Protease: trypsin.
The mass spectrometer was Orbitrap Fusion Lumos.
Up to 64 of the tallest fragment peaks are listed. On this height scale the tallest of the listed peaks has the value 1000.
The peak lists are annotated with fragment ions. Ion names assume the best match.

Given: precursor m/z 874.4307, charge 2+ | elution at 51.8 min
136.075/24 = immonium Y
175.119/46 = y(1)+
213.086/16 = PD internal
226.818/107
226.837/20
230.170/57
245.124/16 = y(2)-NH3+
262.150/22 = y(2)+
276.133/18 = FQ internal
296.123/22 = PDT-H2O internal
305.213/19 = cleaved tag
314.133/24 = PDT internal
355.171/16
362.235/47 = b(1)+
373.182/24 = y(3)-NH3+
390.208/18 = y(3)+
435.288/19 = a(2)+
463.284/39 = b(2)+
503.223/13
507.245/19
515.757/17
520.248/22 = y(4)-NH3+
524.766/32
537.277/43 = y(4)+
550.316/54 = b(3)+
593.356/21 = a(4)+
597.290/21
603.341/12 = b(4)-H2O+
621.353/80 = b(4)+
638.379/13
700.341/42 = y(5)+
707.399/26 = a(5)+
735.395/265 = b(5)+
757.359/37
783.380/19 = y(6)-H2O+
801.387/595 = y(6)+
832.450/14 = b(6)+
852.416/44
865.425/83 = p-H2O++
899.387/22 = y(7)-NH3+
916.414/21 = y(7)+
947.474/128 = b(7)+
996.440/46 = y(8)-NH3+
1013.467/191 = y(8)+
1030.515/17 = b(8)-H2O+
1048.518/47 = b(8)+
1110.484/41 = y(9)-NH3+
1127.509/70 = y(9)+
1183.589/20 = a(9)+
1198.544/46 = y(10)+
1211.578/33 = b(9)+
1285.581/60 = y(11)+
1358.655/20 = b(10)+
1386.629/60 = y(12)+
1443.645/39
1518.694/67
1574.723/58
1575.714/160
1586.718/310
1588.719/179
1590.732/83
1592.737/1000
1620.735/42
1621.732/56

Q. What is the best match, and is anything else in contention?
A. [+304.2071]-GTSANPDTYFQSR - 99%

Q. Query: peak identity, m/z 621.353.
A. That peak, m/z 621.353, is b(4)+: the first 4 residues (GTSA), charge 1+.

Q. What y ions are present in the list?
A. y1, y2, y3, y4, y5, y6, y7, y8, y9, y10, y11 and y12.